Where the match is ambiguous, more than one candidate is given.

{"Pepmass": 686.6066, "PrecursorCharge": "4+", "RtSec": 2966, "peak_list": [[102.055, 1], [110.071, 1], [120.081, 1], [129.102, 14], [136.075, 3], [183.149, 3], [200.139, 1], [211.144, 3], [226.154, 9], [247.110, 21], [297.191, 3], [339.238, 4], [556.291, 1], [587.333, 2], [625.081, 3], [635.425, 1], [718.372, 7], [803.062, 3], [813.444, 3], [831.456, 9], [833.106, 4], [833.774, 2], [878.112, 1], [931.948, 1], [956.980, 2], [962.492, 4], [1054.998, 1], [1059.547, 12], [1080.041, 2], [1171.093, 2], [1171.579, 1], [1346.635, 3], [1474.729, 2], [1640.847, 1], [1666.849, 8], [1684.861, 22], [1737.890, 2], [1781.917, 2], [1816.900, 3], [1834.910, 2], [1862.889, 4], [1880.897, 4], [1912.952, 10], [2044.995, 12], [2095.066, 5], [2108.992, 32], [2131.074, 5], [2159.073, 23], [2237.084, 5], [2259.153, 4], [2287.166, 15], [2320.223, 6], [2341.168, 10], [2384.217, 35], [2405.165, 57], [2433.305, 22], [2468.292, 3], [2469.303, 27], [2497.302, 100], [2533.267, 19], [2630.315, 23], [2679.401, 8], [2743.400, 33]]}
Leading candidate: LPKPAKPMSQMRM[+15.9949]ATPMLMRALPM
Chance of being right: 50%
Other candidates: LPKPAKPMSQM[+15.9949]RMATPMLMRALPM (40%); LPKPAKPM[+15.9949]SQMRMATPMLMRALPM (5%)
Positional isomers that this scan does not fully resolve.
Measured neutral mass: 2742.397 Da
Identified fragments under the best match:
183.15  a2
200.14  internal AK
211.14  b2
226.15  internal PK
247.11  y2
297.19  internal KPA
339.24  b3
587.33  y5
635.43  b6
718.37  y6
831.46  y7
833.11  b22+++
931.95  y16-H2O++
956.98  b17++
962.49  y8
1055.00  y18++
1059.55  y9
1666.85  b15-H2O
1684.86  b15
1781.92  b16
1816.90  y16-CH4SO
1862.89  y16-H2O
1880.90  y16
1912.95  b17
2045.00  y18-CH4SO
2108.99  y18
2237.08  y19
2320.22  b21-CH4SO
2341.17  y21-CH4SO
2384.22  b21
2405.17  y21
2433.31  b22-CH4SO
2469.30  a22
2497.30  b22
2533.27  y22
2630.32  y23
2743.40  p

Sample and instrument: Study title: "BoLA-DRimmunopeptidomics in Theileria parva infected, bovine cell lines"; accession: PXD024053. organism=Bos taurus. Cell lysis, BoLA-I depletion then BoLA-DR immunoaffinity capture (ILA-21), acid elution, RP-HPLC fractionation with odd/even pooling; nanoLC-MS/MS on PepMap C18, HCD top20 on Orbitrap Fusion Lumos or Q Exactive HF-X. The experiment did not involve protease digestion of the sample.